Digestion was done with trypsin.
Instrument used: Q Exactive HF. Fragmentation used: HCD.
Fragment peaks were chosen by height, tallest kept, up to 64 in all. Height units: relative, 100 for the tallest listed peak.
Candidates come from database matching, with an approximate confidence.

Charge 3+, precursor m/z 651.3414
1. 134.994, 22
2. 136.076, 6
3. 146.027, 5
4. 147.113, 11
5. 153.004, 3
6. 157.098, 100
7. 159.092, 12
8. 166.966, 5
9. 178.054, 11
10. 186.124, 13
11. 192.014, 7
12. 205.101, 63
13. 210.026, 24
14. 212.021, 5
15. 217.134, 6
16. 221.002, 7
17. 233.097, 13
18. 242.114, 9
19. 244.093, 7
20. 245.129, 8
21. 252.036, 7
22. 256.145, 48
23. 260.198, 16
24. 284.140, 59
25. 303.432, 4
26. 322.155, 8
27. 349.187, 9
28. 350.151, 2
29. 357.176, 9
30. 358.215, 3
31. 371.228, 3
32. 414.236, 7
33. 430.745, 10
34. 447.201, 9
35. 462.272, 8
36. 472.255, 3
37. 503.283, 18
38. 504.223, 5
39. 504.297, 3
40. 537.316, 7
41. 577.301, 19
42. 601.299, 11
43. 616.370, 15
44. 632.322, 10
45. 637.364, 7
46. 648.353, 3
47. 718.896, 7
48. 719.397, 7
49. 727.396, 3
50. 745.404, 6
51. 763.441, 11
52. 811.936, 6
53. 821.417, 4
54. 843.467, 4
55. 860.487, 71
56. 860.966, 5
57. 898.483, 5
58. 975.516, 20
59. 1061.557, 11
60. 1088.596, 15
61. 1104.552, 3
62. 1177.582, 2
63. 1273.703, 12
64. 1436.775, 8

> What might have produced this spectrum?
{"TMPWYGKIDPFINELK": "99%"}

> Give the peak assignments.
860.49 y7; 205.10 a2; 975.52 y8; 503.28 y4; 260.20 y2; 1088.60 y9; 616.37 y5; 233.10 b2; 159.09 immonium W; 1273.70 y11; 601.30 int. PFINE; 763.44 y6; 147.11 y1; 632.32 int. PWYGK; 430.75 y7^2; 447.20 int. PWY; 349.19 int. YGK; 357.18 int. INE; 1436.78 y12; 462.27 int. YGKI; 414.24 int. GKID; 637.36 y11^2; 719.40 y12^2 13C; 718.90 y12^2; 811.94 y13^2; 745.40 int. PWYGKI; 136.08 immonium Y; 504.22 int. PWYG; 843.47 y7-NH3; 472.26 int. PFIN; 371.23 y3-H2O; 358.22 int. PFI

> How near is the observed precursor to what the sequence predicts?
The theoretical value, m/z 651.3377, yields a relative error of +5.6 ppm.

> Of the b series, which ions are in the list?
b2.